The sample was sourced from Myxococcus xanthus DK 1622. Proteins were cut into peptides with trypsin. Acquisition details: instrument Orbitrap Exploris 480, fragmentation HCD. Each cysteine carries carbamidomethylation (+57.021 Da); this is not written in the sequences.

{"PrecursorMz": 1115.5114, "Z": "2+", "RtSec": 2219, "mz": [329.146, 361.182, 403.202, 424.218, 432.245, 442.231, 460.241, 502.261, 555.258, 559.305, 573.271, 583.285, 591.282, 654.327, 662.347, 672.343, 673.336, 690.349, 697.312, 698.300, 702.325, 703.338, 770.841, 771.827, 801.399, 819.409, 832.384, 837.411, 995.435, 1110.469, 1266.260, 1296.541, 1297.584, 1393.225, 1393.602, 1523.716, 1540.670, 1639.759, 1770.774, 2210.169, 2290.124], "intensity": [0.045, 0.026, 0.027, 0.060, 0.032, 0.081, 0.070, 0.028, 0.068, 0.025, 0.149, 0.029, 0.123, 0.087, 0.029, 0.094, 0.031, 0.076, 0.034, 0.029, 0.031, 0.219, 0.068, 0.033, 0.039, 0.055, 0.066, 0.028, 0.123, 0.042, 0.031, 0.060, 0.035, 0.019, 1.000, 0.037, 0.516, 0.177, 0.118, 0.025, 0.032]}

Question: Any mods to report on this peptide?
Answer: None to report.

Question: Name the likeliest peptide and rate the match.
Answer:
- STASLMVFPWDYEPSTGDAR | 0.99

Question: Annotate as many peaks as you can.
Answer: 329.146: b4-H2O+; 361.182: y3+; 403.202: internal ASLM; 432.245: a5+; 442.231: b5-H2O+; 460.241: b5+; 573.271: b6-H2O+; 591.282: b6+; 672.343: b7-H2O+; 690.349: b7+; 697.312: y12++; 703.338: y7+; 770.841: y13++; 819.409: b8-H2O+; 832.384: y8+; 837.411: b8+; 995.435: y9+; 1110.469: y10+; 1296.541: y11+; 1393.602: y12+; 1540.670: y13+; 1639.759: y14+; 1770.774: y15+

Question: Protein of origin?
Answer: Phosphoribosyl transferase domain protein (MXAN_1075, Q1DDD8), residues 218 to 237.

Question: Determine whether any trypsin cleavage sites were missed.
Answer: No missed cleavages.

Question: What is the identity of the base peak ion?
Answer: It is y12+ at m/z 1393.602: the last 12 residues (PWDYEPSTGDAR), charge 1+.